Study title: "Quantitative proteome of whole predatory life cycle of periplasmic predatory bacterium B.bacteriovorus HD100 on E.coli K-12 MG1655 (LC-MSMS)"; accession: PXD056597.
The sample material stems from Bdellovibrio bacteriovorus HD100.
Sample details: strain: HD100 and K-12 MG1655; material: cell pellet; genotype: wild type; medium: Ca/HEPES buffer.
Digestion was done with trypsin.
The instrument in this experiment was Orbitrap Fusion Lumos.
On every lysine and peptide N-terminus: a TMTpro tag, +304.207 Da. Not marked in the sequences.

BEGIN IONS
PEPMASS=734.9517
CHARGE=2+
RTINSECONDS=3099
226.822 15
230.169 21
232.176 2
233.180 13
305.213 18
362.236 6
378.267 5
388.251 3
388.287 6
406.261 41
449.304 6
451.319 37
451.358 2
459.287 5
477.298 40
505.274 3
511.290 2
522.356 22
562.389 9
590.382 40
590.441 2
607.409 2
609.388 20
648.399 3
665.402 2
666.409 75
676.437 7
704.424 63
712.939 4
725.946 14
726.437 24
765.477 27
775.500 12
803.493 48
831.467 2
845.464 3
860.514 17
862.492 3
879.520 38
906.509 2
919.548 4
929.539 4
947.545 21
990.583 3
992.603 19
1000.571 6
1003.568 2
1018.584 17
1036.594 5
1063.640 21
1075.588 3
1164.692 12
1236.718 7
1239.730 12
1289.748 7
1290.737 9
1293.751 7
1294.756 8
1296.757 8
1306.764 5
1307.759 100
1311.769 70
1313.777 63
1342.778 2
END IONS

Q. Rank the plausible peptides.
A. TALNVGSAK (prob. 0.99)

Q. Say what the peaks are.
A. cleaved tag = 305.213; a1 = 378.267; b1 = 406.261; a2 = 449.304; y1 = 451.319; b2-H2O = 459.287; b2 = 477.298; y2 = 522.356; a3 = 562.389; b3 = 590.382; y3 = 609.388; y4-H2O = 648.399; y4 = 666.409; b4 = 704.424; precursor-H2O^2 = 725.946; precursor-NH3^2 = 726.437; y5 = 765.477; a5 = 775.500; b5 = 803.493; b6 = 860.514; y6-NH3 = 862.492; y6 = 879.520; a7 = 919.548; b7-H2O = 929.539; b7 = 947.545; a8 = 990.583; y7 = 992.603; b8-H2O = 1000.571; b8 = 1018.584; y8 = 1063.640

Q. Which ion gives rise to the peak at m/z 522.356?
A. m/z 522.356: y2, the last 2 residues (AK), charge 1+.